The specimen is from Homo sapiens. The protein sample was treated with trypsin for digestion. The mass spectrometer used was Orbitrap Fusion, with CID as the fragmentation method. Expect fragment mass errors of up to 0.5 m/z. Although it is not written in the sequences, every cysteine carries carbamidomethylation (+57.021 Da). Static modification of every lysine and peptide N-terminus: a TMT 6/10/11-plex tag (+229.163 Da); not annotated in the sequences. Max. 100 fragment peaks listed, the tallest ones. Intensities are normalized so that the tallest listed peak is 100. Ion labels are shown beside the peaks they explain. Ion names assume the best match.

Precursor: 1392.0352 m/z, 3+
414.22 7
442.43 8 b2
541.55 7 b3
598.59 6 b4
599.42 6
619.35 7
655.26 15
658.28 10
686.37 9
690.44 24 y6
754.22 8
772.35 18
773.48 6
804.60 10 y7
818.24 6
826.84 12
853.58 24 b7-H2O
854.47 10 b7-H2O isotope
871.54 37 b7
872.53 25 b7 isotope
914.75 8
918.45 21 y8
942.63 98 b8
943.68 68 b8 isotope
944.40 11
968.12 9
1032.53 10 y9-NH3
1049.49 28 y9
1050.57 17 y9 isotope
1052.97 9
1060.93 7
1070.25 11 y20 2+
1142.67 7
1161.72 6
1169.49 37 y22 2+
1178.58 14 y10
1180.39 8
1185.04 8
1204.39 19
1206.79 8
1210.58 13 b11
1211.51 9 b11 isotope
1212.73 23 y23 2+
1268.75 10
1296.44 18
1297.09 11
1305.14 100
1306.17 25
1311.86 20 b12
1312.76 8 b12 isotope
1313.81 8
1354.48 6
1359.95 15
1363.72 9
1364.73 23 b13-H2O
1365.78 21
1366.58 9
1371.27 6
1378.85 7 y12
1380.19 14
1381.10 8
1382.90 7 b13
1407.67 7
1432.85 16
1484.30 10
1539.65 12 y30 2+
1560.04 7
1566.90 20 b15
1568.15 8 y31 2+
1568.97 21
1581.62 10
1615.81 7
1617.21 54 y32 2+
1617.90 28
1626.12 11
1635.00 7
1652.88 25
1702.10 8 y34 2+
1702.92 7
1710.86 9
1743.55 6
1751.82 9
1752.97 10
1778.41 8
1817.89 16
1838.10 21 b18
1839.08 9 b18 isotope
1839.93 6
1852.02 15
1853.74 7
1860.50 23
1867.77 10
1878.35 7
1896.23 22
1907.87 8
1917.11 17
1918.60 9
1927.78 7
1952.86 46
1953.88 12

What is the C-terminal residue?
Arginine, written R.

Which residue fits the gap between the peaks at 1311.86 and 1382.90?
Gap 71.04: alanine (A), residue mass 71.04.

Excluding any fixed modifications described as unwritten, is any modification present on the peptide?
No, nothing to report.

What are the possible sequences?
IVVGSSVAPGNTAPSPSSPTSPTSDATTSLEMNNPHAIPR (99%)

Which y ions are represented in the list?
y6, y7, y8, y9, y10, y12, y20, y22, y23, y30, y31, y32 and y34.

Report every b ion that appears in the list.
b2, b3, b4, b7, b8, b11, b12, b13, b15 and b18.

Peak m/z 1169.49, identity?
Peak m/z 1169.49 -> y22 2+: the last 22 residues (PTSPTSDATTSLEMNNPHAIPR), charge 2+.

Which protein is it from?
Protein numb homolog (NUMB, P49757), residues 224 to 263.